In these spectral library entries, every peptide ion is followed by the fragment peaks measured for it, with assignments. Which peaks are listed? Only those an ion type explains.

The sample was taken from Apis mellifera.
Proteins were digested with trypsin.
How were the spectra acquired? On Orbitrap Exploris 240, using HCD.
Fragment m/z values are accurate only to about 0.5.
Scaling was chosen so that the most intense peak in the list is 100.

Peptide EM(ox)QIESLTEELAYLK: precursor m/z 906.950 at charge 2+
387.21 = 100 "b3-18"
259.11 = 74 "b2-18"
277.20 = 40 "b2"
494.31 = 34 "y4"
423.24 = 34 "y3"
1295.71 = 33 "y11"
405.19 = 30 "b3"
1166.68 = 25 "y10"
242.22 = 25 "y2-18"
147.21 = 25 "y1"
500.31 = 24 "b4-18"
966.53 = 24 "y8"
607.42 = 19 "y5"
1296.80 = 19 "y11+i"
136.22 = 16 "imm Y"
736.47 = 15 "y6"
249.20 = 15 "a2"
490.31 = 13 "a4"
Confidence in the match: 99%

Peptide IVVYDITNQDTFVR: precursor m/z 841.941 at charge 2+
213.22 = 100 "b2"
185.21 = 93 "a2"
136.15 = 61 "imm Y"
980.58 = 43 "y8"
284.22 = 40 "a3"
1093.66 = 39 "y9"
522.35 = 37 "y4"
175.22 = 33 "y1"
1208.63 = 31 "y10"
1371.76 = 31 "y11"
312.26 = 24 "b3"
1372.73 = 22 "y11+i"
256.25 = 21 "y2-18"
1470.80 = 21 "y12"
879.48 = 21 "y7"
1094.70 = 18 "y9+i"
981.58 = 17 "y8+i"
Confidence in the match: 99%

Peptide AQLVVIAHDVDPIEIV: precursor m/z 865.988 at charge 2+
183.24 = 100 "b2-17"
313.30 = 81 "b3"
200.18 = 80 "b2"
1161.67 = 76 "b11"
412.36 = 44 "b4"
1162.64 = 44 "b11+i"
182.19 = 29 "b2-18"
231.14 = 25 "y2"
947.55 = 22 "b9"
213.14 = 19 "y2-18"
511.31 = 16 "b5"
624.41 = 15 "b6"
Confidence in the match: 99%

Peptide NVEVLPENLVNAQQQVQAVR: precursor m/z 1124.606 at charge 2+
343.21 = 100 "b3"
214.20 = 73 "b2"
186.23 = 40 "a2"
442.31 = 38 "b4"
1141.68 = 18 "y10"
1694.09 = 16 "y15"
345.25 = 15 "y3"
175.21 = 15 "y1"
473.28 = 11 "y4"
456.31 = 11 "y4-17"
327.26 = 11 "y3-18"
326.21 = 10 "b3-17"
1240.84 = 8 "y11"
956.66 = 8 "y8"
572.41 = 7 "y5"
425.29 = 7 "b4-17"
1027.64 = 6 "y9"
828.56 = 6 "y7"
700.53 = 6 "y6"
Confidence in the match: 99%

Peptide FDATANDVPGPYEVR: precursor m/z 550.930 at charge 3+
817.51 = 100 "y7"
245.14 = 88 "b2-18"
720.46 = 55 "y6"
136.20 = 45 "imm Y"
175.22 = 45 "y1"
263.18 = 41 "b2"
274.28 = 40 "y2"
417.25 = 30 "b4-18"
663.36 = 30 "y5"
334.21 = 25 "b3"
403.27 = 20 "y3"
332.21 = 18 "y5(2+)"
256.21 = 18 "y2-18"
157.19 = 18 "y1-18"
Confidence in the match: 99%